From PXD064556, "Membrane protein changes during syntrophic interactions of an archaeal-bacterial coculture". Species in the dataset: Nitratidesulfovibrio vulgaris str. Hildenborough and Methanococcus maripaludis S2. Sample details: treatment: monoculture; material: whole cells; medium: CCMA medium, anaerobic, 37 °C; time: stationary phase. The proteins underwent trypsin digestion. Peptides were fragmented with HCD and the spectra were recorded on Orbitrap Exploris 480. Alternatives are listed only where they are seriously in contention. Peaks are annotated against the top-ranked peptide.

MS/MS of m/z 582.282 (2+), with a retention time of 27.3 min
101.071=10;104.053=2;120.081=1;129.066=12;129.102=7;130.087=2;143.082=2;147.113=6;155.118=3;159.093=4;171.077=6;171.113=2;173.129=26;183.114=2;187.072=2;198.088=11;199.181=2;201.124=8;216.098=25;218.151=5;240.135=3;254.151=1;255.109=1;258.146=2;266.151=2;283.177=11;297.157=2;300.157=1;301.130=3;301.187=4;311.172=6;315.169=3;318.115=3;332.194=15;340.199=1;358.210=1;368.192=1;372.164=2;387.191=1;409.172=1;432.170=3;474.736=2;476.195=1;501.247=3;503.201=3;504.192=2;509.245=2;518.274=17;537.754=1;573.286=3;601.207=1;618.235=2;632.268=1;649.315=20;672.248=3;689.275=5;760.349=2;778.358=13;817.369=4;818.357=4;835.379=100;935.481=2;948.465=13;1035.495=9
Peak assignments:
a2	101.071
immonium M	104.053
b2	129.066
y1-H2O	129.102
y1-NH3	130.087
y1	147.113
immonium W	159.093
internal LG	171.113
internal GE	187.072
b3-H2O	198.088
y2-NH3	201.124
b3	216.098
y2	218.151
internal SLG-H2O	240.135
internal SLG	258.146
internal LGE	300.157
internal WN	301.130
b4-H2O	311.172
y3-NH3	315.169
internal GEM	318.115
y3	332.194
b5-H2O	368.192
internal SLGE	387.191
internal MWN	432.170
y8 2+	474.736
y4-NH3	501.247
internal GEMW	504.192
y9-H2O 2+	509.245
y4	518.274
y5	649.315
y6-H2O	760.349
y6	778.358
y7-H2O	817.369
y7-NH3	818.357
y7	835.379
y8	948.465
y9	1035.495
Sequence: GASLGEMWNAK
Probability: 0.99
PTMs: none | Molecular formula: C50H78N14O16S | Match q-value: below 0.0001 | From protein: Phosphoenolpyruvate synthase (ppsA, Q6LY97) | Protein positions: 22-32 | Species: Methanococcus maripaludis | Neutral mass: 1162.549 Da | Residues the ladder does not order: G1-A2